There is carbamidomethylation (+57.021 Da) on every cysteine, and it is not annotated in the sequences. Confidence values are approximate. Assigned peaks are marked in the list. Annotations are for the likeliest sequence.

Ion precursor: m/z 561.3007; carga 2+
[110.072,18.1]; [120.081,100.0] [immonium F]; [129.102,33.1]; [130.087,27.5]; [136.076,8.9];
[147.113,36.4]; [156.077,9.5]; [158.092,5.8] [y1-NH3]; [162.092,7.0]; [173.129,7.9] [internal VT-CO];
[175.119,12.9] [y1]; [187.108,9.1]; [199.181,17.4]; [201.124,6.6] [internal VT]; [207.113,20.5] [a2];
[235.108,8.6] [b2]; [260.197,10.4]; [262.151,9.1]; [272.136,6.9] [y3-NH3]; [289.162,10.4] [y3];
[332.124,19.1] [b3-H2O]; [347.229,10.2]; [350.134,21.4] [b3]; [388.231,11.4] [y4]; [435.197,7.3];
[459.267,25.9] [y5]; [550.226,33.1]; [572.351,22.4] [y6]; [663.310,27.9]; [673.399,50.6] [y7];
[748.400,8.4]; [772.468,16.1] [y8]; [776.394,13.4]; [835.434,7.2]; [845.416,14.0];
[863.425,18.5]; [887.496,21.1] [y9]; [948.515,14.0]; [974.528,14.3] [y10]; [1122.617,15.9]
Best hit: FSDVTLAVGGR 99%
Mods: none
Calculated monoisotopic mass: 1120.5877 Da
Precursor mass error: -0.7 ppm
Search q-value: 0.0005
Measured neutral mass: 1120.587 Da

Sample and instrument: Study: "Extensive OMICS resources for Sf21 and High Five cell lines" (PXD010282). Organisms in this study: Spodoptera frugiperda and Trichoplusia ni. The sample: strain: Sf21; material: cells; extract: tryptic peptides, high pH reversed-phase prefractionated; method: MaxQuant Andromeda peak list, HCD FTMS. The protease here was trypsin. The software merged each recognised isotope cluster into one peak at charge 1.